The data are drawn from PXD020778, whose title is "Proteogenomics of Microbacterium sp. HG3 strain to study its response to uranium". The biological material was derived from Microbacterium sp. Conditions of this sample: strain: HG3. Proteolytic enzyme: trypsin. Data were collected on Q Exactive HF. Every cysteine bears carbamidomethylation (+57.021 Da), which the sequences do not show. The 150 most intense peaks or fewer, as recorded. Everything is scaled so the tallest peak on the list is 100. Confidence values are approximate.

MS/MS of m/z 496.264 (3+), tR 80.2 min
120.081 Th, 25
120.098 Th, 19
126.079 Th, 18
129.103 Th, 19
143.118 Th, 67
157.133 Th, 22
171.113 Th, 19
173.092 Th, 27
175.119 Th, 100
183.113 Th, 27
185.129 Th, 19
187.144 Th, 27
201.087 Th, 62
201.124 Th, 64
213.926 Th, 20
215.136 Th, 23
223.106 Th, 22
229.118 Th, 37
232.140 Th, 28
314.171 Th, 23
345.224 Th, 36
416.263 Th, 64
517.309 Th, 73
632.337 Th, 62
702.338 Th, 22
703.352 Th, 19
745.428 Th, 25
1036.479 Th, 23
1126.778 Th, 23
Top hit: VEAELAELDTALGR (99%)
Molecular formula: C63H107N17O24
Explained intensity: 69%
Backbone bonds with an ion: 7 of 13
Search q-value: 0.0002
Precursor neutral mass: 1485.770 Da
Order not shown by the fragments: V1-E2, A3-L8
Peak identities:
ion	m/z
internal LG-CO	143.12
internal LA-CO	157.13
internal LG	171.11
internal TA	173.09
y1	175.12
internal LA	185.13
internal EA	201.09
a2	201.12
b2	229.12
y2	232.14
internal AEL	314.17
y3	345.22
y4	416.26
y5	517.31
y6	632.34